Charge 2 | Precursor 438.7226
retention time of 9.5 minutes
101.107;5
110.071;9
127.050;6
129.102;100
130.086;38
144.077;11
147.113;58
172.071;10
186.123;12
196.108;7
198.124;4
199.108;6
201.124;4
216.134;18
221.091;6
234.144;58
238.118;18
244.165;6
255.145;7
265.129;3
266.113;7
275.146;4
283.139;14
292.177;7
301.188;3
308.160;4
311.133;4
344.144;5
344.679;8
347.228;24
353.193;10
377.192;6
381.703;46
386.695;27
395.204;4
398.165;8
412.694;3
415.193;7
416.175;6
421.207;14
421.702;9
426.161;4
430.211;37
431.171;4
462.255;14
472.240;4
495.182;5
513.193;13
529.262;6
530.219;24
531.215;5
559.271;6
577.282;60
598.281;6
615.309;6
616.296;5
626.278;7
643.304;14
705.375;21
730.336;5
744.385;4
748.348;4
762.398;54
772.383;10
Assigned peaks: 147.11 (y1 +K), 234.14 (y2 +S), 347.23 (y3 +I), 462.26 (y4 +D), 577.28 (y5 +D), 705.38 (y6 +K), 353.19 (y6^2), 762.40 (y7 +G), 381.70 (y7^2), 172.07 (b2 +NG), 415.19 (b4 +KD), 530.22 (b5 +D), 643.30 (b6 +I), 730.34 (b7 +S), 129.10 (y1-18), 130.09 (y1-17), 216.13 (y2-18), 559.27 (y5-18), 344.68 (y6-17^2), 744.39 (y7-18), 283.14 (b3-17), 398.17 (b4-17), 513.19 (b5-17), 626.28 (b6-17), 144.08 (a2), 615.31 (a6), 430.21 (parent-17^2), 186.12 (GK internal), 201.12 (IS internal), 344.14 (DDI internal), 416.18 (GKDD internal), 472.24 (KDDI internal), 101.11 (K immonium)
Likeliest peptide: NGKDDISK
Estimated confidence: high
Molecular formula: C35H61N11O15 | Monoisotopic mass: 875.4349 Da | Precursor error: -4.8 ppm | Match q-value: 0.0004 | Order not fixed by the main ion series: none

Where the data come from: Digest: trypsin. Instrument used: Orbitrap Exploris 480.